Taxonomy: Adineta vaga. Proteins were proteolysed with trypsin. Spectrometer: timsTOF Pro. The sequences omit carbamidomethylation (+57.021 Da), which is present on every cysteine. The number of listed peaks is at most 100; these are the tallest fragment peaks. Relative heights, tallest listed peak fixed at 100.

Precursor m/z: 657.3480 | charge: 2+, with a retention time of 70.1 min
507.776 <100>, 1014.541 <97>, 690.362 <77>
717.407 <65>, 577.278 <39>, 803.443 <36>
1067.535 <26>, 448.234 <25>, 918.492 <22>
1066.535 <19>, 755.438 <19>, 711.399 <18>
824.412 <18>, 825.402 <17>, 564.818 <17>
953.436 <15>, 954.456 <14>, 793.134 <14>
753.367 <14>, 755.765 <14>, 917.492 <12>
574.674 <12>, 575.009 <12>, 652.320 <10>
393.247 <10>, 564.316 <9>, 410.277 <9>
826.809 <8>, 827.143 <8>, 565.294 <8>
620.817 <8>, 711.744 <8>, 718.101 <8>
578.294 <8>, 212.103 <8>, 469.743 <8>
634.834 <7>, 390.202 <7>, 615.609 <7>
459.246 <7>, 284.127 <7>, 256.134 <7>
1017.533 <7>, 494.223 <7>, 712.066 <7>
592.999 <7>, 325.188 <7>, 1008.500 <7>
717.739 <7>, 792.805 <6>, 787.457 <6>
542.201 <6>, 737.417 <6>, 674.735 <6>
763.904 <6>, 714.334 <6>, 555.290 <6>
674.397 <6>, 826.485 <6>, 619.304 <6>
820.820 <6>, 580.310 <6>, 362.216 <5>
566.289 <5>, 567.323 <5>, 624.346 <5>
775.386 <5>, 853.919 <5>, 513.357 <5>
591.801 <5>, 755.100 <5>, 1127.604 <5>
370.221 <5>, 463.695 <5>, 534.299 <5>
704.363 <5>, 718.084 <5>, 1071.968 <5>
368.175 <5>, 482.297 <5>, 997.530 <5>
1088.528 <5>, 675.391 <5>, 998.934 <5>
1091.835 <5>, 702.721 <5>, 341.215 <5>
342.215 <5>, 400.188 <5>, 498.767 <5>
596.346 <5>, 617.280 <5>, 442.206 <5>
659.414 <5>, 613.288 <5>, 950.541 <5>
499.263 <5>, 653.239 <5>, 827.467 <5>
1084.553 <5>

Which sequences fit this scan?
GELPNIIECLR
ID confidence: high
Lower-ranked matches: nothing close

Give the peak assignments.
325.188: int(LPN)
448.234: y3
459.246: y7(2+)
494.223: b5-17
498.767: y8-18(2+)
499.263: y8-17(2+)
507.776: y8(2+)
564.316: y9(2+)
577.278: y4
624.346: b6
690.362: y5
737.417: b7
803.443: y6
917.492: y7
997.530: y8-17
1008.500: b9-18
1014.541: y8
1127.604: y9

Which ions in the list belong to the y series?
y3, y4, y5, y6, y7, y8 and y9.

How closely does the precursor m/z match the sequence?
Theoretical m/z 657.3477; mass error +0.4 ppm.

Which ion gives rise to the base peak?
m/z: 507.776 | Ion: y8(2+) | Description: the last 8 residues (PNIIECLR), charge 2+